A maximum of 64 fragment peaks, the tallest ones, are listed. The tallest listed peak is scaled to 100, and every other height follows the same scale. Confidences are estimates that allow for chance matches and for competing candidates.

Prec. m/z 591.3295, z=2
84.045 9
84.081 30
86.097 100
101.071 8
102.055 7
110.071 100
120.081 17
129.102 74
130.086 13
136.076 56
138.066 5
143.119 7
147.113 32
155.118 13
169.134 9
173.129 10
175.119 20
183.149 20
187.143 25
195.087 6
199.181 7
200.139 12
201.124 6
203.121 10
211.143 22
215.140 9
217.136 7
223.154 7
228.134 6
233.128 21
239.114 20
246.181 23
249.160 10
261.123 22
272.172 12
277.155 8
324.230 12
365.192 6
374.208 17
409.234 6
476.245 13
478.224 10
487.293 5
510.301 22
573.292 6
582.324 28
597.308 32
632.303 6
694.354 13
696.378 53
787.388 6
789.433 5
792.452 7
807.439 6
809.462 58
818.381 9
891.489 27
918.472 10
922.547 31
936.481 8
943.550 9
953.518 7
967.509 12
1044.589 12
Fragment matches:
147.113 y_1 +K
246.181 y_2 +V
943.550 y_8
1044.589 y_9 +T
239.114 b_2 +HT
694.354 b_6
807.439 b_7 +L
936.481 b_8 +E
129.102 y_1-H2O
130.086 y_1-NH3
789.433 b_7-H2O
918.472 b_8-H2O
582.324 prec-H2O²⁺
84.045 immonium E-H2O
84.081 immonium K-NH3
86.097 immonium L/I
102.055 immonium E
110.071 immonium H
Potential peptides:
  HTLENVLEVK (high)
Mods: none
Calculated monoisotopic mass: 1180.6452 Da
Precursor mass error: -0.6 ppm
Intensity explained: 42%
Observed mass: 1180.644 Da
Order not fixed by the main ion series: L3-V6

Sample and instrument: Biological source: Maribacter sp. MAR_2009_72. Sample conditions: strain: MAR_2009_72 (DSM 29384); material: cells; medium: HaHa_100V with 0.3 g/L casamino acids; treatment: galactose; dose: 2 g/L; time: harvest at OD600 0.25. Digestion was done with trypsin. Instrument = Q Exactive HF; fragmentation = HCD.